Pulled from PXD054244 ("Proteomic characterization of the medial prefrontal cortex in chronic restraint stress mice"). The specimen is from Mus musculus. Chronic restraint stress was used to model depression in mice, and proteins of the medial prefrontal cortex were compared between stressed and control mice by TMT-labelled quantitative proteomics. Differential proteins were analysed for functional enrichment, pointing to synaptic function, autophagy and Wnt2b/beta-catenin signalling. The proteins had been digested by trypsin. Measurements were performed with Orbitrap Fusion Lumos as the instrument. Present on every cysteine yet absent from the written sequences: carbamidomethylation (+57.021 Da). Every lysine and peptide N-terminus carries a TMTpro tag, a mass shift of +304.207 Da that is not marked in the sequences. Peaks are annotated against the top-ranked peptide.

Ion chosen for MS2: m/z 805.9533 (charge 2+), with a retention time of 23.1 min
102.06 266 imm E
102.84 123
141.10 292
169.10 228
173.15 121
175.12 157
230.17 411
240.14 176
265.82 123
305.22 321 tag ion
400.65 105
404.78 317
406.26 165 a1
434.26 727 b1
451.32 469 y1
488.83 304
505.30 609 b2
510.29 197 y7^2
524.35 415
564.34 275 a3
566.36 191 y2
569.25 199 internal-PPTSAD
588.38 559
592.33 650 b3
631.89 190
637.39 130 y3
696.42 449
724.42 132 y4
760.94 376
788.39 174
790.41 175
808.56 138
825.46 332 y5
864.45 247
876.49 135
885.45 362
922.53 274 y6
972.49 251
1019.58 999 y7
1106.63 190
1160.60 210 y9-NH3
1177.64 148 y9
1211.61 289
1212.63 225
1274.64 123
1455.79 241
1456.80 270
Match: EASPPTSADK, confident
Modified residues: only the fixed ones
Calculated monoisotopic mass: 1609.8808 Da
Precursor mass error: +6.9 ppm
Matched intensity: 47%
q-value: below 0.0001
Protein match: Microtubule-associated protein 2 (Map2, P20357)
Species: Mus musculus
Neutral mass: 1609.892 Da